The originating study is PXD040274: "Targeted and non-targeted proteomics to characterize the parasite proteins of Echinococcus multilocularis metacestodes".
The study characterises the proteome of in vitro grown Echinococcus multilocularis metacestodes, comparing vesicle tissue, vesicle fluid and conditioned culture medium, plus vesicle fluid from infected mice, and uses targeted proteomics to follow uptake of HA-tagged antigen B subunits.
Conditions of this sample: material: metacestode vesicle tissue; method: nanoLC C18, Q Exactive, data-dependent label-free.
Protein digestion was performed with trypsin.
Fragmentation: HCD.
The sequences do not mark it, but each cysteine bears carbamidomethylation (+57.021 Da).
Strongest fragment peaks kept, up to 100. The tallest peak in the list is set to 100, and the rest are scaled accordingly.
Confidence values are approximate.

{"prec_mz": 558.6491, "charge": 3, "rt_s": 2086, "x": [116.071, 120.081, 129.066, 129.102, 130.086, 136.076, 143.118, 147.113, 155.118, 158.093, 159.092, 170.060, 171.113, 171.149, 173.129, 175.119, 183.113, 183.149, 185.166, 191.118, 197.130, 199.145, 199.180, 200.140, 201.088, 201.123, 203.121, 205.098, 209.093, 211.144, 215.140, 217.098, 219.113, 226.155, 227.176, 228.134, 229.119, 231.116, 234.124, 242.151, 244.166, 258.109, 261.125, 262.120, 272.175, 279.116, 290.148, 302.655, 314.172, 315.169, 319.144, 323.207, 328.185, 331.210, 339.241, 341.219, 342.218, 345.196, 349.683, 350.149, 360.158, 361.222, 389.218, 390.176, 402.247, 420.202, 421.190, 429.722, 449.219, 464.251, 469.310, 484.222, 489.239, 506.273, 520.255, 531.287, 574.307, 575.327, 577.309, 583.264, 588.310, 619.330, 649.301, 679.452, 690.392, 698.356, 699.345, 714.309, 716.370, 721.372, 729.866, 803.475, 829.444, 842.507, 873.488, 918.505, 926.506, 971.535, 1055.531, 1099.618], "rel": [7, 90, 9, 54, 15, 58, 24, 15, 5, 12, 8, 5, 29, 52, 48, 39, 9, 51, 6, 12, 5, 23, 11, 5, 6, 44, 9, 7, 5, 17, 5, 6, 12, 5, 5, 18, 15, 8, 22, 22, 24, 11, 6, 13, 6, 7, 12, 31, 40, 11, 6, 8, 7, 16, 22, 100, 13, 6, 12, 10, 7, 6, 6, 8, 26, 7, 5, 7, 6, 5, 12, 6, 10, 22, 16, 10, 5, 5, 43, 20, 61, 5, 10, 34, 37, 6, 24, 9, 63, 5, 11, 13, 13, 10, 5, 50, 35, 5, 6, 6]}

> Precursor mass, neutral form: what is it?
Applying (m/z − 1.00728) × 3 yields 1672.925 Da.

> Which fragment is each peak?
147.11 -> y1; 244.17 -> y2; 341.22 -> y3; 171.11 -> y3(2+); 469.31 -> y4; 679.45 -> y6; 842.51 -> y7; 1099.62 -> y10; 201.12 -> b2; 129.10 -> y1-18; 130.09 -> y1-17; 226.16 -> y2-18; 323.21 -> y3-18; 183.11 -> b2-18; 173.13 -> a2; 258.11 -> internal-GAE; 315.17 -> internal-SIN; 339.24 -> internal-PIK; 390.18 -> internal-NFGA; 120.08 -> Imm-F; 136.08 -> Imm-Y

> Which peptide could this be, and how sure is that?
ISINFGAEYPIKPPK (very strong, 99%)